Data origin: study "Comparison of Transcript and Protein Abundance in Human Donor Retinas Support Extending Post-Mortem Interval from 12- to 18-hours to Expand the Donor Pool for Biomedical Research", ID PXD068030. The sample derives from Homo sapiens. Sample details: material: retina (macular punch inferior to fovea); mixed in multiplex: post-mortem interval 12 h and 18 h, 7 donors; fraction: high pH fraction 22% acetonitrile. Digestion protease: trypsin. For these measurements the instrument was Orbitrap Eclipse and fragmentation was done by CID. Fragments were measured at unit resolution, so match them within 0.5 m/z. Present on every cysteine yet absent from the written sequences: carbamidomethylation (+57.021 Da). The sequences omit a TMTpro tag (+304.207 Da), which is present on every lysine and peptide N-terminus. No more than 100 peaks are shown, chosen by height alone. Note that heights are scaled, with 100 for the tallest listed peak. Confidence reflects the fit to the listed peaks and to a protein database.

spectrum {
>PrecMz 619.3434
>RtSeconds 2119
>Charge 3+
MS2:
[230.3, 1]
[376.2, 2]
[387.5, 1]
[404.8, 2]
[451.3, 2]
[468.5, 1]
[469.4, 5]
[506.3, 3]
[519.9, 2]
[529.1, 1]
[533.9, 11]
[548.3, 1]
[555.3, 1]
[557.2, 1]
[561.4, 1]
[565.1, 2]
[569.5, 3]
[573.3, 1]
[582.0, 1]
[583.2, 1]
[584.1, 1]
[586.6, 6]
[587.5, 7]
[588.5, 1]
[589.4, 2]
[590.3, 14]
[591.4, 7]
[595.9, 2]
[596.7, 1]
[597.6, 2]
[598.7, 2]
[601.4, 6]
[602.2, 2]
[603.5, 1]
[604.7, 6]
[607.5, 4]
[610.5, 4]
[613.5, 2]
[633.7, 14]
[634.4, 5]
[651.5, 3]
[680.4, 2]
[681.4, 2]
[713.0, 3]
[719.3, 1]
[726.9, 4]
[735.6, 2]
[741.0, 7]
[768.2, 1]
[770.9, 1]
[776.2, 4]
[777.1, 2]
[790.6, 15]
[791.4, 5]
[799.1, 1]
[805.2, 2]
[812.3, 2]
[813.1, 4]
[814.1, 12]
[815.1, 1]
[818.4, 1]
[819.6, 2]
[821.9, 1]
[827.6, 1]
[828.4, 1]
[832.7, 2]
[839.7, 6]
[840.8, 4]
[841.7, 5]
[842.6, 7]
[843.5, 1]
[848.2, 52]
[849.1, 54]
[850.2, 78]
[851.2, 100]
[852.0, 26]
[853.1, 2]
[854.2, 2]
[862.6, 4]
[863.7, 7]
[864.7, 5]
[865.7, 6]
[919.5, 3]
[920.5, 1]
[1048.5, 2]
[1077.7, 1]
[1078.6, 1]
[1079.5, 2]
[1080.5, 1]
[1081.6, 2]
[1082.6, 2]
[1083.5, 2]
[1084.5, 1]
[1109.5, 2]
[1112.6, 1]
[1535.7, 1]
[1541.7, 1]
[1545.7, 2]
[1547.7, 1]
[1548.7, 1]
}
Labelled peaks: 590.3 -> y4 | 919.5 -> y7 | 741.0 -> y9++ | 404.8 -> b2++ | 469.4 -> b3++ | 533.9 -> b4++ | 569.5 -> b5++ | 633.7 -> b6++ | 726.9 -> b7++ | 841.7 -> b9++ | 790.6 -> b2-H2O or y6 | 613.5 -> precursor-H2O+++ | 591.4 -> y4 M+1 | 920.5 -> y7 M+1
Ranked matches:
1. AKEEAEWQTR	90%
Modifications: only the fixed ones | Elemental formula: C69[13C]14H132N18[15N]4O25 | Monoisotopic mass: 1855.0085 Da | Intensity explained: 16% | Bond coverage: 8 of 9 | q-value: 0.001 | Organism: Homo sapiens | Neutral mass: 1855.008 Da